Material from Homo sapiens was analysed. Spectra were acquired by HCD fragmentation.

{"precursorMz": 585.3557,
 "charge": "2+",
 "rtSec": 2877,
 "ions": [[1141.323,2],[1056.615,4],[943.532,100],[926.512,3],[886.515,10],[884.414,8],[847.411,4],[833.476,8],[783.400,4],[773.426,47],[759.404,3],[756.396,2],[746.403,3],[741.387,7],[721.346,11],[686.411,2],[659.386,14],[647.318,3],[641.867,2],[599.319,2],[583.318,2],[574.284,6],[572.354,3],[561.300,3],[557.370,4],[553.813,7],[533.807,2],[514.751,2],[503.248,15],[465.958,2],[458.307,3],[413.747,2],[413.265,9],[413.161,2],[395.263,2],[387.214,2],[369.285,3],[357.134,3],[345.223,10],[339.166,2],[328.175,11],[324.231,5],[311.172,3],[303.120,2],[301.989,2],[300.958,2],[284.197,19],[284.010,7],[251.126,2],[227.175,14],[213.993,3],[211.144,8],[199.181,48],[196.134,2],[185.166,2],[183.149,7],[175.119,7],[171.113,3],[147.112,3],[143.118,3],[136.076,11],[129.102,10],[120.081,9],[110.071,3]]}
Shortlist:
  LLGLNSNIGIR (0.99)
Chemical formula: C51H92N16O15 | Calculated mass: 1168.6928 Da | Mass error: +3.5 ppm | Intensity explained: 57% | Bonds covered: 9 of 10 | Source protein: Origin recognition complex subunit 6 (ORC6, Q9Y5N6) | Location: 89-99 | Species: Homo sapiens | Precursor neutral mass: 1168.697 Da | Order not shown by the fragments: G9-I10
Fragment ions:
175.119: y1
345.223: y3
458.307: y4
572.354: y5
659.386: y6
773.426: y7
387.214: y7++
886.515: y8
943.532: y9
1056.615: y10
227.175: b2
284.197: b3
756.396: y7-NH3
926.512: y9-NH3
199.181: a2
143.118: LG-CO internal
171.113: LG internal